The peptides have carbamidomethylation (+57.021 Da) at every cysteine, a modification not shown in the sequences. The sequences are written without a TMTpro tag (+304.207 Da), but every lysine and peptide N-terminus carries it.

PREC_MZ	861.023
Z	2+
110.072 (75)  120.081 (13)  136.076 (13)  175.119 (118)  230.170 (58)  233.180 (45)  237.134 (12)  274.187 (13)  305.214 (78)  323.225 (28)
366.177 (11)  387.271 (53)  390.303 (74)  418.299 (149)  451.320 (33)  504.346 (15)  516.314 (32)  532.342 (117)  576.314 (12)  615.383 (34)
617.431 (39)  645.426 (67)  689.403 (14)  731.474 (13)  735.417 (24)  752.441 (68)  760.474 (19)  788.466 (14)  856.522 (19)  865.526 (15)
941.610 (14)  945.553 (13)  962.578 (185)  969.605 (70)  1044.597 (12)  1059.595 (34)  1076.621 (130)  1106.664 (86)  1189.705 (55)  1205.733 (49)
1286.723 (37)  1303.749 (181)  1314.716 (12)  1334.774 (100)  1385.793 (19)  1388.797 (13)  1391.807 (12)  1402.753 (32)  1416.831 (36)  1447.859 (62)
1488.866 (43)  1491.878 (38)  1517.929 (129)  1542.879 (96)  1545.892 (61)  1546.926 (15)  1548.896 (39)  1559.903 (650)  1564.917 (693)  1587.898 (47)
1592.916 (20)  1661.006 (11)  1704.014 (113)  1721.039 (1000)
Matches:
* LNINPIHVELVR: 0.99
Chemical formula: C72[13C]7H134N20[15N]2O20
Monoisotopic mass: 1720.0320 Da
Intensity explained: 57%
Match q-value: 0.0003
From protein: von Willebrand factor A domain-containing protein 7-like (LOC112541839, A0A9F5J7N9)
Residues: 619-630
Order not fixed by the main ion series: none
Fragment ions: {"immonium H": 110.072, "y1": 175.119, "y2": 274.187, "whole tag": 305.214, "internal HVE": 366.177, "y3": 387.271, "a1": 390.303, "b1": 418.299, "a2": 504.346, "y4": 516.314, "b2": 532.342, "internal PIHVE": 576.314, "y5": 615.383, "a3": 617.431, "b3": 645.426, "internal PIHVEL": 689.403, "y6-NH3": 735.417, "y6": 752.441, "b5": 856.522, "y7": 865.526, "a6": 941.610, "y8-NH3": 945.553, "y8": 962.578, "b6": 969.605, "y9-NH3": 1059.595, "y9": 1076.621, "b7": 1106.664, "y10": 1189.705, "b8": 1205.733, "y11-NH3": 1286.723, "y11": 1303.749, "b9": 1334.774, "b10": 1447.859, "b11": 1546.926, "p": 1721.039}

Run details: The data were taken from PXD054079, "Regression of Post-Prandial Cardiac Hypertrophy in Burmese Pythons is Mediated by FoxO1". Sampled organism(s): Python bivittatus. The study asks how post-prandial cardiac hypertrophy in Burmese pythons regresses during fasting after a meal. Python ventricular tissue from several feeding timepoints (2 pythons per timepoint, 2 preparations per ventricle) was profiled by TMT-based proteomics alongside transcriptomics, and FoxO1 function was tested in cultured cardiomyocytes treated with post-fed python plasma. Experimental condition: material: heart ventricle tissue; mixed: pooled feeding timepoints (TMT multiplex). enzyme=trypsin. The measurements were made on Q Exactive HF-X. Fragment peaks have been charge-reduced to 1+ wherever their charge could be determined.